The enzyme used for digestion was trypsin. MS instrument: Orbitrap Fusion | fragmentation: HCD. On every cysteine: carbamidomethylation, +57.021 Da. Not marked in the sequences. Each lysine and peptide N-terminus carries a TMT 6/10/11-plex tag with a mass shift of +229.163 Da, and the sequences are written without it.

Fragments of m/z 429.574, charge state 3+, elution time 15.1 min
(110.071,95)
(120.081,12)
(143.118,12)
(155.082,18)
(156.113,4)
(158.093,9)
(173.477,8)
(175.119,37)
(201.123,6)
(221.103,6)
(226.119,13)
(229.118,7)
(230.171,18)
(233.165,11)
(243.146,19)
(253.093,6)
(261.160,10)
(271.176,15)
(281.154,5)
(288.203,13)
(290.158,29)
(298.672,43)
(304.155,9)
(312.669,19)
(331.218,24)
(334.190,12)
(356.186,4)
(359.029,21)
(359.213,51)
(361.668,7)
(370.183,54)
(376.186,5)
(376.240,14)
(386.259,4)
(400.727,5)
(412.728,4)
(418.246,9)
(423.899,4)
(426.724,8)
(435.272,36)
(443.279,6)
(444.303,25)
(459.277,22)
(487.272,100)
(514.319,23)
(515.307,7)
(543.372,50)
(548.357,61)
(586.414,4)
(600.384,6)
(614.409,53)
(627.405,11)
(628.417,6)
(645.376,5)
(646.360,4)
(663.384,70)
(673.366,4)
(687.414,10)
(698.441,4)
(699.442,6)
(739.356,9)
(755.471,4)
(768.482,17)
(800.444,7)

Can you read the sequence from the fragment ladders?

For the precursor at m/z 429.574 in charge state 3+, the neutral mass is 1285.700 Da.

y ions, from the C-terminus, starting at water plus a proton (19.018):
y1 175.119: +156.101 = R
y2 288.203: +113.084 = L/I
y3 435.272: +147.069 = F
y4 548.357: +113.085 = L/I
y5 663.384: +115.027 = D
y6 800.444: +137.060 = H
Delta (MH+ - last y): 486.26 = possibly A + W, or C(+57.02) + P, or E + Q, after taking off the terminal +229.16 (order not shown)

b ladder as read from the N-terminus, with a proton (1.007) as the base:
b1 359.213: +358.206 = E with the terminal +229.16
b2 487.272: +128.059 = Q
b4 739.356: +252.084 = possibly D + H (order not shown)

This spectrum was matched to EQHDLFLR, which has a computed mass of 1285.698 Da. Note that the steps do not separate L from I.

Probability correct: 99%
Identified fragments: [(175.12, "y1"), (288.20, "y2"), (435.27, "y3"), (548.36, "y4"), (663.38, "y5"), (800.44, "y6"), (400.73, "y6^2"), (359.21, "b1"), (487.27, "b2"), (312.67, "b3^2"), (739.36, "b4"), (370.18, "b4^2"), (426.72, "b5^2"), (158.09, "y1-NH3"), (271.18, "y2-NH3"), (418.25, "y3-NH3"), (645.38, "y5-H2O"), (646.36, "y5-NH3"), (304.16, "b3-NH3^2"), (361.67, "b4-NH3^2"), (331.22, "a1"), (459.28, "a2"), (423.90, "parent-NH3^3"), (201.12, "internal-DL-CO"), (229.12, "internal-DL"), (233.17, "internal-LF-CO"), (253.09, "internal-HD"), (261.16, "internal-LF"), (376.19, "internal-DLF"), (110.07, "imm H"), (120.08, "imm F"), (230.17, "whole tag")]